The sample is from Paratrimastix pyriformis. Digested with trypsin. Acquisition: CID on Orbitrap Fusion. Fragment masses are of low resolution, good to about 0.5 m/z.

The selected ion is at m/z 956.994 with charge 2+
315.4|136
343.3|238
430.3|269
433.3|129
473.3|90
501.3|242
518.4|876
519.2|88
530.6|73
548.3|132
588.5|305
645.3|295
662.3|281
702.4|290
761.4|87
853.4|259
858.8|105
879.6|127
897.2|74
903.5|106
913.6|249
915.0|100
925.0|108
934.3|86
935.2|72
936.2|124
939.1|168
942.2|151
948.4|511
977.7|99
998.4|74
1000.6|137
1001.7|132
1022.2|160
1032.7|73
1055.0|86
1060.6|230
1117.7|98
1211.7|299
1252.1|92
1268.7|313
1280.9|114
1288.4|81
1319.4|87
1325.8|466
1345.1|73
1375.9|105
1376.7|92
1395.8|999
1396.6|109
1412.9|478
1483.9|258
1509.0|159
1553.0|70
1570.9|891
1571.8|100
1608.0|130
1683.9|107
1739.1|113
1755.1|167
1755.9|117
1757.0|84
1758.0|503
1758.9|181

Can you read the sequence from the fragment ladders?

At charge 2+, a precursor m/z of 956.994 gives a neutral mass of 1911.973 Da.

The y ions, taken from the C-terminus, build up from water plus a proton (19.018):
y(n) 518.4: +499.4 = a gap, not read here
y(n) 853.4: +335.0 = a gap, not read here
y(n) 1000.6: +147.2 = F
y(n) 1211.7: +211.1 = maybe N + P; order not shown
y(n) 1268.7: +57.0 = G
y(n) 1325.8: +57.1 = G
y(n) 1412.9: +87.1 = S
y(n) 1483.9: +71.0 = A
y(n) 1570.9: +87.0 = S
What remains between the final y ion and the whole peptide (MH+)? 342.1 = L/I with the terminal +229.16

b ladder as read from the N-terminus, with a proton (1.007) as the base:
b1 343.3: +342.3 = L/I with the terminal +229.16
b2 430.3: +87.0 = S
b4 588.5: +158.2 = maybe A + S, or G + T; order not shown
b5 645.3: +56.8 = G
b6 702.4: +57.1 = G
b8 913.6: +211.2 = maybe N + P; order not shown
b9 1060.6: +147.0 = F
b10 1117.7: +57.1 = G
b11 1280.9: +163.2 = Y
b12 1395.8: +114.9 = D
b13 1509.0: +113.2 = L/I
b14 1608.0: +99.0 = V
b15 1739.1: +131.1 = M
Remaining mass between the last b ion and MH+ - H2O: 155.9 = R

These steps get as far as [+229.1629]-LSASGG[211.2 Da]FGYDLVMR, leaving the gaps open. Any L could be I.

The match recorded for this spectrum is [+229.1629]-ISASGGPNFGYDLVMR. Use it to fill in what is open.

- PN: calculated 211.096, observed 211.2
The peptide's calculated mass is 1911.972 Da.

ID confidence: 99%
Peak labels:
| m/z | ion |
|---|---|
| 315.4 | a1 |
| 343.3 | b1 |
| 430.3 | b2 |
| 473.3 | a3 |
| 518.4 | y4 |
| 519.2 | y4 isotope |
| 588.5 | b4 |
| 645.3 | b5 |
| 702.4 | b6 |
| 853.4 | y7 |
| 913.6 | b8 |
| 948.4 | precursor-H2O 2+ |
| 1000.6 | y8 |
| 1032.7 | a9 |
| 1060.6 | b9 |
| 1117.7 | b10 |
| 1211.7 | y10 |
| 1268.7 | y11 |
| 1280.9 | b11 |
| 1325.8 | y12 |
| 1395.8 | b12 |
| 1396.6 | b12 isotope |
| 1412.9 | y13 |
| 1483.9 | y14 |
| 1509.0 | b13 |
| 1553.0 | y15-H2O |
| 1570.9 | y15 |
| 1571.8 | y15 isotope |
| 1608.0 | b14 |
| 1739.1 | b15 |